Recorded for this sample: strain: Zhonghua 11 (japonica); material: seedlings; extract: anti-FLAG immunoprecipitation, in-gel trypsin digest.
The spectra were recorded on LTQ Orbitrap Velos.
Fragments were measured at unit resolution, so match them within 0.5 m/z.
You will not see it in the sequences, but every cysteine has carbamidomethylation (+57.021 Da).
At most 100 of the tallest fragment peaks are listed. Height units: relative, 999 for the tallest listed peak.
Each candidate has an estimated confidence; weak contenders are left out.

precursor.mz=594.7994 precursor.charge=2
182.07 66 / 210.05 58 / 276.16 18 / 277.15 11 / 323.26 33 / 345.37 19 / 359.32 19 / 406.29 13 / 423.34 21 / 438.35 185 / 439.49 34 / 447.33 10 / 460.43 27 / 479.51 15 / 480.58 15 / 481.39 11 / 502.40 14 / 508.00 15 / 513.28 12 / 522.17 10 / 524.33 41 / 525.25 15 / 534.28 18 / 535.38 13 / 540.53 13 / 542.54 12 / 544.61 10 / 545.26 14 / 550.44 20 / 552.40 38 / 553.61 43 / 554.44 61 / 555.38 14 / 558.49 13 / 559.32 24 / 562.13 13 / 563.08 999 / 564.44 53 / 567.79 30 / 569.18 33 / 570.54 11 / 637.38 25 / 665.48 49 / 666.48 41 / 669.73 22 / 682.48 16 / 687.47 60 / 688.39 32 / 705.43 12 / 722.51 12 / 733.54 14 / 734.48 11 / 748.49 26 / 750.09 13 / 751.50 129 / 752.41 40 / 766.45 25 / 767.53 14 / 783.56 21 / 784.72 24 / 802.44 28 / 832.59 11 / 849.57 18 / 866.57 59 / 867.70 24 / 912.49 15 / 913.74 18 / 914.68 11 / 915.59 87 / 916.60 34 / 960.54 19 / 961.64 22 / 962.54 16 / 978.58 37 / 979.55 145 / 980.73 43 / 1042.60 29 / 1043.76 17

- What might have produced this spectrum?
  RADT[Phospho]INYKK
Est. probability: 99%

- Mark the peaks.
  438.35: y3; 439.49: y3 M+1; 524.33: b4; 525.25: b4 M+1; 552.40: y4; 637.38: b5; 665.48: y5; 748.49: y6-98; 751.50: b6; 752.41: b6 M+1; 961.64: y7; 962.54: y7 M+1; 1042.60: b8; 1043.76: b8 M+1

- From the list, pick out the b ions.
  b4, b5, b6 and b8.